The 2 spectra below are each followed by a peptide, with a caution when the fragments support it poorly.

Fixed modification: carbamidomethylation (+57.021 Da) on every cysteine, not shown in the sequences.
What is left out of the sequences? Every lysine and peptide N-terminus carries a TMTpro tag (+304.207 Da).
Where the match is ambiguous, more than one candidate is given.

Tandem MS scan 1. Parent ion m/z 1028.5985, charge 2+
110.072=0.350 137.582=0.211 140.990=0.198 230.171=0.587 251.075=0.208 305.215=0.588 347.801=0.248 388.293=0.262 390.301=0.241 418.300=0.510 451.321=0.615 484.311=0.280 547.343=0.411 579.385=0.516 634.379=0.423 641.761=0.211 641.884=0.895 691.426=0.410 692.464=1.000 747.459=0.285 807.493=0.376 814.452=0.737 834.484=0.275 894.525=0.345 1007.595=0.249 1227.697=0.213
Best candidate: IESLSSQLSNLQK via the M+1 peak
How sure: 0.75
Next best: IESSIQSLQDLSK (0.05)
Identified fragments for the leading candidate:
  305.22 intact tag
  390.30 a1
  418.30 b1
  451.32 y1
  547.34 b2
  579.39 y2
  634.38 b3
  692.46 y3
  747.46 b4
  834.48 b5

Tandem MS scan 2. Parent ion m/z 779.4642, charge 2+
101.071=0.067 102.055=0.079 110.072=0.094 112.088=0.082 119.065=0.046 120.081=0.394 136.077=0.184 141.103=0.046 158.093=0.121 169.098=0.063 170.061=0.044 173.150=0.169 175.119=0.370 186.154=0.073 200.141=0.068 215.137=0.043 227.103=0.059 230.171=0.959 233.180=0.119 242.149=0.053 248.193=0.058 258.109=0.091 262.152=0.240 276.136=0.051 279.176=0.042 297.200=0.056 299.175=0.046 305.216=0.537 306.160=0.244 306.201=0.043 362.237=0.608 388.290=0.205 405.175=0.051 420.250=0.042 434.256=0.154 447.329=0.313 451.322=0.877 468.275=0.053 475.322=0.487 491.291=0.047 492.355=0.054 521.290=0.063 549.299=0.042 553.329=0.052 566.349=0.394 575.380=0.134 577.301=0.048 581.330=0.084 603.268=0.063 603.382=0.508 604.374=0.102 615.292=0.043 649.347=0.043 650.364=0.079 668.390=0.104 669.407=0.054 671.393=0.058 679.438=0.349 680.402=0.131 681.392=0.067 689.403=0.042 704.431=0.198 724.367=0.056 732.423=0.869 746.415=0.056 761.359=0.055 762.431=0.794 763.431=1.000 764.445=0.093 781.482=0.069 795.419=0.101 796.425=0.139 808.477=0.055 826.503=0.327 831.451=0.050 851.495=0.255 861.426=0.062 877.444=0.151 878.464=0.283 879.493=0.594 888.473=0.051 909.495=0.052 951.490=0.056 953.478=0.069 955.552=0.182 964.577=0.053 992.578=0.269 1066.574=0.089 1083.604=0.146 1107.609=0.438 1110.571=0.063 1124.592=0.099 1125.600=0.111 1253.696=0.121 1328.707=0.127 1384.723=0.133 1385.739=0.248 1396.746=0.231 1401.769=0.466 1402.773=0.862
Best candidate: GIQEFLDK
How sure: 0.99
Identified fragments:
  101.07 immonium Q
  102.06 immonium E
  120.08 immonium F
  305.22 intact tag
  362.24 b1
  447.33 a2
  451.32 y1
  475.32 b2
  566.35 y2
  603.38 b3
  679.44 y3
  704.43 a4
  732.42 b4
  826.50 y4
  851.50 a5
  879.49 b5
  955.55 y5
  964.58 a6
  992.58 b6
  1066.57 y6-NH3
  1083.60 y6
  1107.61 b7

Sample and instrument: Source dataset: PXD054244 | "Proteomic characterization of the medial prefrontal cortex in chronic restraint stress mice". The sample was obtained from Mus musculus. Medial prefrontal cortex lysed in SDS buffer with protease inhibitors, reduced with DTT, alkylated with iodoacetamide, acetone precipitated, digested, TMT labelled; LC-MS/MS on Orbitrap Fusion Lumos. Experimental condition: material: medial prefrontal cortex. For digestion, trypsin was used. MS instrument: Orbitrap Fusion Lumos.